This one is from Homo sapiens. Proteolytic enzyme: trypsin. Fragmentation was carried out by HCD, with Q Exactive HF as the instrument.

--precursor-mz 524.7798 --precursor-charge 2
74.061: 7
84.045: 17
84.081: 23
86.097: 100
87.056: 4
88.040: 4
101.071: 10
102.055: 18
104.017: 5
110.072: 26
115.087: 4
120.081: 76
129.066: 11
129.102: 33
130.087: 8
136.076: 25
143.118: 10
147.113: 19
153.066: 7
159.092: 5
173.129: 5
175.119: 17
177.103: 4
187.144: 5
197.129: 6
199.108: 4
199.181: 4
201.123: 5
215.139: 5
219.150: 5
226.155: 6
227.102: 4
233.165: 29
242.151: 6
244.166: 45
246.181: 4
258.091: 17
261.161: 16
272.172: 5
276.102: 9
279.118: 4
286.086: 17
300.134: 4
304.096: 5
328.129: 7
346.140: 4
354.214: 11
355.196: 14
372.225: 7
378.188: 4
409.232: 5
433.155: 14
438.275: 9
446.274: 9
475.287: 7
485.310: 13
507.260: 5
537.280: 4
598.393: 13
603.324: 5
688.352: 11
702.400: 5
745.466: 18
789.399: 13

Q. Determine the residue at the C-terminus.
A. Lysine (K)

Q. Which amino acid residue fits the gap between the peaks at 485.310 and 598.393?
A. Delta = 113.083; match: leucine or isoleucine (L/I) (residue mass 113.084).

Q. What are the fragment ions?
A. immonium E-H2O (84.045) | immonium K-NH3 (84.081) | immonium L/I (86.097) | immonium Q (101.071) | a1 (102.055) | immonium F (120.081) | y1-H2O (129.102) | y1-NH3 (130.087) | y1 (147.113) | y2-H2O (226.155) | internal FL-CO (233.165) | internal IQ (242.151) | y2 (244.166) | internal FL (261.161) | a2 (276.102) | b2-H2O (286.086) | b2 (304.096) | y3-H2O (354.214) | y3-NH3 (355.196) | y3 (372.225) | b3-H2O (433.155) | y4 (485.310) | y5 (598.393) | y6 (745.466)

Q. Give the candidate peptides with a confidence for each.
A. EC[Propionamide]FLIQPK
Confidence: almost certain

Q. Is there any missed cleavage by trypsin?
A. None.

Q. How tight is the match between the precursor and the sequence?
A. The calculated m/z is 524.7784, so the error is +2.6 ppm.

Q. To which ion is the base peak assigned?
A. The peak at m/z 86.097 is assigned to immonium L/I, which represents the immonium ion of leucine or isoleucine.

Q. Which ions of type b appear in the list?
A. b2.